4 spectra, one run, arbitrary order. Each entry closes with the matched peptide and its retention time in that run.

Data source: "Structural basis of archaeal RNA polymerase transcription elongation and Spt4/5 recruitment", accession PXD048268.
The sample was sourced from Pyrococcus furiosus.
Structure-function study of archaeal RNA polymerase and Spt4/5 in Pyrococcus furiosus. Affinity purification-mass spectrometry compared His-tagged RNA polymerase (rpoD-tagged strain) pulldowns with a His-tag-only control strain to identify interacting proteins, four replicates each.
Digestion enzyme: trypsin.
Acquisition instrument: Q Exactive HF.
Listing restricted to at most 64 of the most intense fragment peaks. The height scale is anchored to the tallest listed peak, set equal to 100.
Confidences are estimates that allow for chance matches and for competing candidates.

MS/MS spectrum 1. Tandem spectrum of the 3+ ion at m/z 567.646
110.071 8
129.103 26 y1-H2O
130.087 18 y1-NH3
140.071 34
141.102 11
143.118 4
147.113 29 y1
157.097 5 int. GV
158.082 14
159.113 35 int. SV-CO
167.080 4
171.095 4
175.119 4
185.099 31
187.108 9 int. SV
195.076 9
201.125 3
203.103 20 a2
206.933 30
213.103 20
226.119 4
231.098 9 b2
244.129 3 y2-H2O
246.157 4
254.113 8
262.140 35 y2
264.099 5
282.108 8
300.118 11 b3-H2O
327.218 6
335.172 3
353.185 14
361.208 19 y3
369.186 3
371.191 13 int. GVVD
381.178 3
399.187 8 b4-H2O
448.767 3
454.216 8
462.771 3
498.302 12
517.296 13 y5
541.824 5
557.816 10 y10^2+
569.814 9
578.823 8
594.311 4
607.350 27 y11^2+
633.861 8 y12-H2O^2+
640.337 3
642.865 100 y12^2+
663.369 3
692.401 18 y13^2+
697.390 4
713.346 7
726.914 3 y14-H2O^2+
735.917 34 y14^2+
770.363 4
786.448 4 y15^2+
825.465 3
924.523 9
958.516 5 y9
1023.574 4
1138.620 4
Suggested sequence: ETSVAVRPSEKGVVDK
Conf.: 0.99
Retention time: 17.4 min

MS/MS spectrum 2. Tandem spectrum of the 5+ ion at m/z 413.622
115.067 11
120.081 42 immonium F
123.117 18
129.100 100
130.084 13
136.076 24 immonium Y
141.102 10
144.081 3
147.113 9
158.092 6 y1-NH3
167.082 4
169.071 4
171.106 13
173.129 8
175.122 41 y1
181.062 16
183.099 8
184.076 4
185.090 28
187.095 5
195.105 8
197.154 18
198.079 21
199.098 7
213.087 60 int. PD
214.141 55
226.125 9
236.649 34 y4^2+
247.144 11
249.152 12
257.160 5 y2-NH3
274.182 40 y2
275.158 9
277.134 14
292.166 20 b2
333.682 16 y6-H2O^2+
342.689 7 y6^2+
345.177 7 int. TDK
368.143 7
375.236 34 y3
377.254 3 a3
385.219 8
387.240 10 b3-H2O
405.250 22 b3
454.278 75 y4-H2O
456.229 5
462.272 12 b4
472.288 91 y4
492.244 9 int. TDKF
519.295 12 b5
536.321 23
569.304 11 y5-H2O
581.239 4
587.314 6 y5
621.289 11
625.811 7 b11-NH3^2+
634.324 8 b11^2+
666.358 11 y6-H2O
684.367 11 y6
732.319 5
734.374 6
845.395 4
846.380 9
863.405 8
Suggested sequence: KYLGGQTDKFEIPDPTVR
Conf.: 0.99
Retention time: 31.2 min

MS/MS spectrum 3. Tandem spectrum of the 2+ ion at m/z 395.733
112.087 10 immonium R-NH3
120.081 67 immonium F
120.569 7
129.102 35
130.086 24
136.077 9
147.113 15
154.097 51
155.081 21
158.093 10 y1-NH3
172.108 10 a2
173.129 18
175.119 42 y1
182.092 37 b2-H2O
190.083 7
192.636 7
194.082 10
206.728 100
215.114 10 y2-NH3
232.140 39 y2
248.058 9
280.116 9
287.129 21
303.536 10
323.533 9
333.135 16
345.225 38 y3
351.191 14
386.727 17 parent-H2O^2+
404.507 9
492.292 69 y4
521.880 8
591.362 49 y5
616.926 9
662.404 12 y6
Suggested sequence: QAVFIGR
Conf.: 0.99
Retention time: 23.6 min

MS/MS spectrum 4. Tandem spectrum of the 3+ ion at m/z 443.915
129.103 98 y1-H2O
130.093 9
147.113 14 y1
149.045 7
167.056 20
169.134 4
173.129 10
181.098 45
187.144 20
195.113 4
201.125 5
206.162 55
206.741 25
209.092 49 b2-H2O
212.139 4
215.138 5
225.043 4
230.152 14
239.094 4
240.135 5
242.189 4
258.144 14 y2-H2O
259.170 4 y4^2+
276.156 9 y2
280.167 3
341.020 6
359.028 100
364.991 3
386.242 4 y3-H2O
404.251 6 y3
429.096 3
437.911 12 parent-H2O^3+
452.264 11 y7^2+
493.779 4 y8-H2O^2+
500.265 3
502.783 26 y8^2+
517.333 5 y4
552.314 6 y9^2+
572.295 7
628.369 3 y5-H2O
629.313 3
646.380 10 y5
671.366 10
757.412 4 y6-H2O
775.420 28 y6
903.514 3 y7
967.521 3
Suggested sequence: EPVTKEELKEK
Conf.: 0.99
Retention time: 13.9 min